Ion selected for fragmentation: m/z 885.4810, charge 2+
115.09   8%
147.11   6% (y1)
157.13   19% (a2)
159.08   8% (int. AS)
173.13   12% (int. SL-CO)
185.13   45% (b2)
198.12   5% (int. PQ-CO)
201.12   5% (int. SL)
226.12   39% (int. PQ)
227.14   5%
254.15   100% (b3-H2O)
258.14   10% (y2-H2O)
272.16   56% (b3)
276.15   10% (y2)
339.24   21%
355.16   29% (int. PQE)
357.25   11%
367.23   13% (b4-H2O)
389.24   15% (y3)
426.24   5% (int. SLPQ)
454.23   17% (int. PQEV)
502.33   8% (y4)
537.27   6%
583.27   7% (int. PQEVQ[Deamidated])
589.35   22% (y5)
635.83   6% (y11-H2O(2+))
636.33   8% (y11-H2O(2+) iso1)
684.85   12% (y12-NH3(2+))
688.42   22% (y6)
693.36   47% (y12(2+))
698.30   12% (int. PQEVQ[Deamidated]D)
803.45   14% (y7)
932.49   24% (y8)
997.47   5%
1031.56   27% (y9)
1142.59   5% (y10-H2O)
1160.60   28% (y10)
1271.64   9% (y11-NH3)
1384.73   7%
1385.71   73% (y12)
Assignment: IASLPQEVQ[Deamidated]DVSLLEK
Probability: 0.99
PTMs: deamidation on Q9; Formula: C78H132N18O28; Intensity explained: 92%; Protein match: Regulation of nuclear pre-mRNA domain-containing protein 1B (RPRD1B, Q9NQG5); Position in protein: 201-216; Residues the ladder does not order: I1-A2, P5-Q6

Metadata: Material from Homo sapiens was analysed. For digestion, trypsin was used. Fragmentation | HCD.